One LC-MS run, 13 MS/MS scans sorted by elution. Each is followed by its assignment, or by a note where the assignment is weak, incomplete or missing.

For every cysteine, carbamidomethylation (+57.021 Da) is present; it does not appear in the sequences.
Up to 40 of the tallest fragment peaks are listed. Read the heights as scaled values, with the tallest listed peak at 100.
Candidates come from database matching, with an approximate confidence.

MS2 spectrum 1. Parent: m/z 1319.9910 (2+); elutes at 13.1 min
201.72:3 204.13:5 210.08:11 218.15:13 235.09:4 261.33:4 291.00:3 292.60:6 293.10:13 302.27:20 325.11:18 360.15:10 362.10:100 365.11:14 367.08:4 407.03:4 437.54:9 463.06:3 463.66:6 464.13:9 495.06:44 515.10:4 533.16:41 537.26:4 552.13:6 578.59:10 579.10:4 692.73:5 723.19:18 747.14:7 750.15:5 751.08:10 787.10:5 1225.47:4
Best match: not identified
Measured neutral mass: 2637.967 Da

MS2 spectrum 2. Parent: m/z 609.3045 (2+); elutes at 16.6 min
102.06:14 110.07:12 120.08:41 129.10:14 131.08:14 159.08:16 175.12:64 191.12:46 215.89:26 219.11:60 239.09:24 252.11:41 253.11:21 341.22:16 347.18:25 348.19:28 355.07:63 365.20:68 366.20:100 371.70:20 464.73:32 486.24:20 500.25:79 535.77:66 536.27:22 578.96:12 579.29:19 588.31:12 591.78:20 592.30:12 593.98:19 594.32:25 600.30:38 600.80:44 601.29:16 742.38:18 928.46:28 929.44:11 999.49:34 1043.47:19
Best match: unassigned
Measured neutral mass: 1216.594 Da

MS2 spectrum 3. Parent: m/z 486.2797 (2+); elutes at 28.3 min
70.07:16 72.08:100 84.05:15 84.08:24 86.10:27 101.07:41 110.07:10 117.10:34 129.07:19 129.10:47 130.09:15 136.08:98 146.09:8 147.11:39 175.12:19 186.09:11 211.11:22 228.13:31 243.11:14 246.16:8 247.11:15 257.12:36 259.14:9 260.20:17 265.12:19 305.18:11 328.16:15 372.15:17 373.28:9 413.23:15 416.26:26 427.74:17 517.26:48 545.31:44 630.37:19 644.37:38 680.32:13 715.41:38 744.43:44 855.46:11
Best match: VQNQEILK [very likely, 90%]
Matched intensity: 45%
Organism: Ectocarpus siliculosus
Measured neutral mass: 970.545 Da
Fragment matches:
70.07 16 unknown
72.08 100 V immonium
84.05 15 E-H2O immonium
84.08 24 K-NH3 immonium
86.10 27 L/I immonium
101.07 41 Q immonium
110.07 10 unknown
117.10 34 unknown
129.07 19 unknown
129.10 47 y1-H2O
130.09 15 y1-NH3
136.08 98 unknown
146.09 8 unknown
147.11 39 y1
175.12 19 unknown
186.09 11 unknown
211.11 22 b2-NH3
228.13 31 b2
243.11 14 unknown
246.16 8 unknown
247.11 15 unknown
257.12 36 unknown
259.14 9 unknown
260.20 17 y2
265.12 19 unknown
305.18 11 unknown
328.16 15 unknown
372.15 17 internal-NQE
373.28 9 y3
413.23 15 unknown
416.26 26 unknown
427.74 17 y7-H2O(2+)
517.26 48 unknown
545.31 44 unknown
630.37 19 unknown
644.37 38 unknown
680.32 13 unknown
715.41 38 unknown
744.43 44 y6
855.46 11 y7-NH3

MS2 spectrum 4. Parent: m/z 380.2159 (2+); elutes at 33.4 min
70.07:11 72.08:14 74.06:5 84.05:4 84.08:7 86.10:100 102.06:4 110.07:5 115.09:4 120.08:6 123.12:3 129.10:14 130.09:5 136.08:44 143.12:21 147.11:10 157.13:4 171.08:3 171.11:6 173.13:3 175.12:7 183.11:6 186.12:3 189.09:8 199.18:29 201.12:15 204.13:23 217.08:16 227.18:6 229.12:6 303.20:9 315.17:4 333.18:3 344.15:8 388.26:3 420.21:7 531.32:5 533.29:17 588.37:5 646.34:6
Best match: LDDIVGK [very likely, 95%]
Matched intensity: 49%
Organism: Ectocarpus siliculosus
Measured neutral mass: 758.417 Da
Fragment matches:
70.07 11 unknown
72.08 14 V immonium
74.06 5 unknown
84.05 4 unknown
84.08 7 K-NH3 immonium
86.10 100 L/I immonium
102.06 4 unknown
110.07 5 unknown
115.09 4 unknown
120.08 6 unknown
123.12 3 unknown
129.10 14 y1-H2O
130.09 5 y1-NH3
136.08 44 unknown
143.12 21 unknown
147.11 10 y1
157.13 4 unknown
171.08 3 unknown
171.11 6 unknown
173.13 3 unknown
175.12 7 unknown
183.11 6 unknown
186.12 3 y2-H2O
189.09 8 unknown
199.18 29 unknown
201.12 15 a2
204.13 23 y2
217.08 16 unknown
227.18 6 unknown
229.12 6 b2
303.20 9 y3
315.17 4 unknown
333.18 3 unknown
344.15 8 b3
388.26 3 unknown
420.21 7 unknown
531.32 5 y5
533.29 17 unknown
588.37 5 unknown
646.34 6 y6

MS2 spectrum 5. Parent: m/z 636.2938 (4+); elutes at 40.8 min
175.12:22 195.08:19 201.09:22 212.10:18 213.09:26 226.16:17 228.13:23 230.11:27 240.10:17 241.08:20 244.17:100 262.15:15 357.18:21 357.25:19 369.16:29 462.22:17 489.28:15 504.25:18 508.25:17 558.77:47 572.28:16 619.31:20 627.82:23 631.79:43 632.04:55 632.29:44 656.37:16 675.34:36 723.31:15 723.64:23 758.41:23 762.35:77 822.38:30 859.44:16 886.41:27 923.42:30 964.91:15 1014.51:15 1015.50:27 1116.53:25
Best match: unassigned
Measured neutral mass: 2541.146 Da

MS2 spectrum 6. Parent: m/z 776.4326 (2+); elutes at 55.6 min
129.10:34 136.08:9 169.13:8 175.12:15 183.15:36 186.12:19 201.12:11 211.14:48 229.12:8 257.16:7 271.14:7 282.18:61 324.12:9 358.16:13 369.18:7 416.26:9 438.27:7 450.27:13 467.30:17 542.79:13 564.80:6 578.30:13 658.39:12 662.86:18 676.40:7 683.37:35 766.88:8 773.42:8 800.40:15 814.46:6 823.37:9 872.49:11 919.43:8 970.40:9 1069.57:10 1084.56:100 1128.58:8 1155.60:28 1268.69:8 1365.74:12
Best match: GKPLAPDVDIEGIAR picked at isotope +1 [very likely, 90%]
Matched intensity: 72%
Measured neutral mass: 1550.851 Da (M+1 peak)
Fragment matches:
129.10 34 unknown
136.08 9 unknown
169.13 8 unknown
175.12 15 y1
183.15 36 internal-PL-CO
186.12 19 b2
201.12 11 internal-DI-CO
211.14 48 internal-PL
229.12 8 internal-DI
257.16 7 unknown
271.14 7 unknown
282.18 61 internal-PLA
324.12 9 unknown
358.16 13 internal-DIE
369.18 7 unknown
416.26 9 y4
438.27 7 unknown
450.27 13 b5-NH3
467.30 17 b5
542.79 13 y10(2+)
564.80 6 unknown
578.30 13 y11(2+)
658.39 12 y6
662.86 18 unknown
676.40 7 unknown
683.37 35 y13(2+)
766.88 8 unknown
773.42 8 y7
800.40 15 unknown
814.46 6 unknown
823.37 9 unknown
872.49 11 y8
919.43 8 unknown
970.40 9 unknown
1069.57 10 unknown
1084.56 100 y10
1128.58 8 unknown
1155.60 28 y11
1268.69 8 y12
1365.74 12 y13

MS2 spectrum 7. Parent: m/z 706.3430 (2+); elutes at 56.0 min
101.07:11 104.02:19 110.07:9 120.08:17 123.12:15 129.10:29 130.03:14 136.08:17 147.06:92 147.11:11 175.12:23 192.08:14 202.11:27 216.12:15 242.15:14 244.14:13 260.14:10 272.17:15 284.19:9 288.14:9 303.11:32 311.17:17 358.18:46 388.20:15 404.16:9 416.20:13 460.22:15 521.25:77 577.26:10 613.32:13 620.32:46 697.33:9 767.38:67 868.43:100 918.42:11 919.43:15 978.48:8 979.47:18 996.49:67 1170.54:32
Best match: none found
Measured neutral mass: 1410.671 Da

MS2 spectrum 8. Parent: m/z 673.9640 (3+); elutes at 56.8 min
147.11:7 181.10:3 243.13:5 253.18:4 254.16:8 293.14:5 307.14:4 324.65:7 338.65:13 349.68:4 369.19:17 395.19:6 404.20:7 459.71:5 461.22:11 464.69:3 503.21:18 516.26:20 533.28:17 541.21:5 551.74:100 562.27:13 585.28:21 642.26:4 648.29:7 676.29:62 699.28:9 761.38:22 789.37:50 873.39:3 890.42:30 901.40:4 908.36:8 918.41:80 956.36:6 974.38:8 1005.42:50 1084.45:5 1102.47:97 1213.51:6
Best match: no confident match
Measured neutral mass: 2018.870 Da

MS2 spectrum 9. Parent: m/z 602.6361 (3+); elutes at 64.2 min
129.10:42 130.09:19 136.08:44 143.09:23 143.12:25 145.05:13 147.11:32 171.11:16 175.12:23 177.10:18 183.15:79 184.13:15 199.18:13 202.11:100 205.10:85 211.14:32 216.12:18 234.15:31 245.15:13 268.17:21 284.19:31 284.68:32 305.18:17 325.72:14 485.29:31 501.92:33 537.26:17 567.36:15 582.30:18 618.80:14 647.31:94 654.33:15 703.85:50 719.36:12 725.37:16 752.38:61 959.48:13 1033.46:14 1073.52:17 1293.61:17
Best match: no peptide assigned
Measured neutral mass: 1804.886 Da

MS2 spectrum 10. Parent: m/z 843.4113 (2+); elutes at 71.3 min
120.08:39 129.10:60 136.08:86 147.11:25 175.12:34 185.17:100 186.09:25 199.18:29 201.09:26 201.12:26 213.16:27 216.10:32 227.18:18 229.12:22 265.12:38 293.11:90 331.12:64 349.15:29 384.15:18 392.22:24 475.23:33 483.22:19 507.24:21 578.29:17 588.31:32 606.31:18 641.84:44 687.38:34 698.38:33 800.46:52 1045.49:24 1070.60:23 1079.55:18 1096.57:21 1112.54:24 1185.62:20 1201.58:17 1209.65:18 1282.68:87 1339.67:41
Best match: no confident match
Measured neutral mass: 1684.808 Da

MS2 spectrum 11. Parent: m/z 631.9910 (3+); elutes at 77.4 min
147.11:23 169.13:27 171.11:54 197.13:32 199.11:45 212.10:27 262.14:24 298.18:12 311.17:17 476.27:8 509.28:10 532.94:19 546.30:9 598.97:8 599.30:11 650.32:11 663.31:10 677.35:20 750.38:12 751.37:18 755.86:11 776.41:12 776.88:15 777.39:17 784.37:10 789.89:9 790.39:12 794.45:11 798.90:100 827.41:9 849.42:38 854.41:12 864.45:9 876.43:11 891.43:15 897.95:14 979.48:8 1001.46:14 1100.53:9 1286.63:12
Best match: VGAM(ox)PLDLASLDSVGSFAK [long shot, 25%] or anything else [likely, 75%]
Measured neutral mass: 1892.951 Da
Fragment matches:
147.11 23 y1
169.13 27 unknown
171.11 54 unknown
197.13 32 unknown
199.11 45 unknown
212.10 27 unknown
262.14 24 unknown
298.18 12 unknown
311.17 17 b4-CH4SO
476.27 8 unknown
509.28 10 y5
532.94 19 unknown
546.30 9 unknown
598.97 8 y18(3+)
599.30 11 y18(3+) 13C
650.32 11 unknown
663.31 10 unknown
677.35 20 y7-H2O
750.38 12 unknown
751.37 18 unknown
755.86 11 unknown
776.41 12 unknown
776.88 15 unknown
777.39 17 unknown
784.37 10 unknown
789.89 9 unknown
790.39 12 unknown
794.45 11 unknown
798.90 100 unknown
827.41 9 unknown
849.42 38 unknown
854.41 12 unknown
864.45 9 unknown
876.43 11 unknown
891.43 15 unknown
897.95 14 y18(2+)
979.48 8 unknown
1001.46 14 unknown
1100.53 9 unknown
1286.63 12 b13

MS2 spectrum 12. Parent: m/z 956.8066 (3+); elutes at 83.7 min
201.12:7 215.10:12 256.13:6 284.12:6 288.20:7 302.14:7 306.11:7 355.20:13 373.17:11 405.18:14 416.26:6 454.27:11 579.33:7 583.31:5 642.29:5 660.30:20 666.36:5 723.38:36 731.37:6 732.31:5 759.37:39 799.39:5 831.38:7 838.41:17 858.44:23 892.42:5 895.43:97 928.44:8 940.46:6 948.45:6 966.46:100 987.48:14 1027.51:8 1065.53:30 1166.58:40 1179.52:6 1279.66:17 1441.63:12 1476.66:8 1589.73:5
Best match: unidentified
Measured neutral mass: 2867.398 Da

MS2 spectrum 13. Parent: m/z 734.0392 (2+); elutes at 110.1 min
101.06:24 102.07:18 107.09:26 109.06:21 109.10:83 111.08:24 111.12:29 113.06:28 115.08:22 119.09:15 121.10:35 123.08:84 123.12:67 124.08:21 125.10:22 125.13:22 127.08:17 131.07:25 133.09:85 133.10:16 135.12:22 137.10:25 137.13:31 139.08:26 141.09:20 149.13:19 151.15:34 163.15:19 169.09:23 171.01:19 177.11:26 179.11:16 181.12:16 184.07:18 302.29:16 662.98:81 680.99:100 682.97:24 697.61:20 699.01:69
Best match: unidentified
Measured neutral mass: 1466.064 Da

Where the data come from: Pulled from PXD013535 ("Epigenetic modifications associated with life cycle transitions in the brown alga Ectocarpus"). Origin (species): Ectocarpus siliculosus. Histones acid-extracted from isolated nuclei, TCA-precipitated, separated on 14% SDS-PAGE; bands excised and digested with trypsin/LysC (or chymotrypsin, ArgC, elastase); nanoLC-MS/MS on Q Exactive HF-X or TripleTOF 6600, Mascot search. Recorded for this sample: strain: Ec32; material: histones from isolated nuclei; extract: acid-extracted histones, SDS-PAGE gel band, protease digest. Enzyme: trypsin. The peptide ions were fragmented by HCD; the mass spectrometer was Q Exactive HF-X.